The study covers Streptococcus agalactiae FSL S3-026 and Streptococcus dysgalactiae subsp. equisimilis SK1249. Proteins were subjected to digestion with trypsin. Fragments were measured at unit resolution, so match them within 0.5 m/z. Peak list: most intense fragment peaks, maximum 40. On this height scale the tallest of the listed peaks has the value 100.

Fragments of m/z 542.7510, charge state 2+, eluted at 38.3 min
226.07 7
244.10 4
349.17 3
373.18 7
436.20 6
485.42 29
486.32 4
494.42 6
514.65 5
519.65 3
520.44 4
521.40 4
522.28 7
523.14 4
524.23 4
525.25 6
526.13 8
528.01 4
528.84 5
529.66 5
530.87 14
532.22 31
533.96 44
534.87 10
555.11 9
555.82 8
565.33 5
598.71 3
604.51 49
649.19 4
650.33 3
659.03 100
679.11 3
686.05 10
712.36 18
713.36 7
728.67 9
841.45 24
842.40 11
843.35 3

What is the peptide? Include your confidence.
DKEFENFR
Assignment confidence: strong

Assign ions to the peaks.
436.20 is y3 +NFR, 565.33 is y4 +E, 712.36 is y5 +F, 841.45 is y6 +E, 485.42 is y7(2+) +K, 244.10 is b2 +DK, 373.18 is b3 +E, 649.19 is b5 +FE, 226.07 is b2-18, 533.96 is precursor-18(2+), 713.36 is y5 13C, 842.40 is y6 13C

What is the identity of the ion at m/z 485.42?
The peak at m/z 485.42 comes from y7(2+), that is, the last 7 residues (KEFENFR), charge 2+.

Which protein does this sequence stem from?
Peptidase (WA45_08745, A0A0H1TEN9, Streptococcus agalactiae), residues 58 to 65; number of other genes with the same peptide: 2.

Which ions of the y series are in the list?
y3, y4, y5, y6 and y7.

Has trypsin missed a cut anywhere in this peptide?
1, C-terminal to K2.